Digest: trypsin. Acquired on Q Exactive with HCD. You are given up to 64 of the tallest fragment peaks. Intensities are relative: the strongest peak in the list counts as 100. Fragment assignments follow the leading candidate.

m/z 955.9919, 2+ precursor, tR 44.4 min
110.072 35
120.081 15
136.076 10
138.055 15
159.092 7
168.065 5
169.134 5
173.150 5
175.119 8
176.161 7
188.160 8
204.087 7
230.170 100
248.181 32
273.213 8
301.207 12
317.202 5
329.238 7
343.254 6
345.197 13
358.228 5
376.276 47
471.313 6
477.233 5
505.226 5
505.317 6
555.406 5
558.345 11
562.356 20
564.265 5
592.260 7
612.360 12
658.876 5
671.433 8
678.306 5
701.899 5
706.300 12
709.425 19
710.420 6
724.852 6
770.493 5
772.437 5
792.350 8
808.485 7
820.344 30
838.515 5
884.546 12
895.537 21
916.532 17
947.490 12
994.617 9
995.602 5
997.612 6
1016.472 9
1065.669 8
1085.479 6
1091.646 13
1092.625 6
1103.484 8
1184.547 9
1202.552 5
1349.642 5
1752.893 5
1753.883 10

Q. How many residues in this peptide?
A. The peptide has 12 residues.

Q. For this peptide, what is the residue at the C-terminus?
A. Lysine (K).

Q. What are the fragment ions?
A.
376.28,y1
562.36,y2
709.43,y3
808.49,y4
895.54,y5
1091.65,y7
345.20,b1
505.23,b2
592.26,b3
706.30,b4
820.34,b5
1016.47,b7
1103.48,b8
1202.55,b9
1349.64,b10
1085.48,b8-H2O
1184.55,b9-H2O
317.20,a1
477.23,a2
564.27,a3
678.31,a4
792.35,a5
947.49,parent-NH3^2
120.08,imm(F)
159.09,imm(W)
230.17,cleaved tag

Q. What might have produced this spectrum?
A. [TMT6plex]-DC[Carbamidomethyl]SNNPVSVFWK[TMT6plex] [very strong]

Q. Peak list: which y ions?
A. y1, y2, y3, y4, y5 and y7.

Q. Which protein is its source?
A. ADP-ribosyl cyclase/cyclic ADP-ribose hydrolase 1 (CD38, P28907), residues 179 to 190.